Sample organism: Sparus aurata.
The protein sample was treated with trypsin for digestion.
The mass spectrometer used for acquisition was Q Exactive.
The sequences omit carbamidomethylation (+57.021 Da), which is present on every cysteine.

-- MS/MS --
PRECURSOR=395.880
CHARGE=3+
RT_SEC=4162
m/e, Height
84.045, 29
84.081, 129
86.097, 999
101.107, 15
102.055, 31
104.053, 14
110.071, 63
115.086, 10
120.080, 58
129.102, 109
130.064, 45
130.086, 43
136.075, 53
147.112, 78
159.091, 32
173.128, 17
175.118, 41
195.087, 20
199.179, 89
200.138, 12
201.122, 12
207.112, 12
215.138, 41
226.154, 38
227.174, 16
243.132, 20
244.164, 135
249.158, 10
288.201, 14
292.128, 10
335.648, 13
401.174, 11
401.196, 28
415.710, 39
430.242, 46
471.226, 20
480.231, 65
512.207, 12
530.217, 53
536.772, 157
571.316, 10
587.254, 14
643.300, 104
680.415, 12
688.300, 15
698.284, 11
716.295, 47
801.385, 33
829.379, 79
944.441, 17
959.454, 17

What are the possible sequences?
ILEERDWPK (very high)

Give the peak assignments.
y1 at 147.112 | y2 at 244.164 | y3 at 430.242 | y6^2+ at 415.710 | y7 at 959.454 | y7^2+ at 480.231 | y8^2+ at 536.772 | b2 at 227.174 | y1-H2O at 129.102 | y1-NH3 at 130.086 | y2-H2O at 226.154 | y3-NH3^2+ at 207.112 | y7-H2O^2+ at 471.226 | a2 at 199.179 | internal-LE-CO at 215.138 | internal-LE at 243.132 | internal-ERD at 401.174 | internal-EERD at 530.217 | internal-ERDW at 587.254 | E-H2O immonium at 84.045 | K-NH3 immonium at 84.081 | L/I immonium at 86.097 | K immonium at 101.107 | E immonium at 102.055 | W immonium at 159.091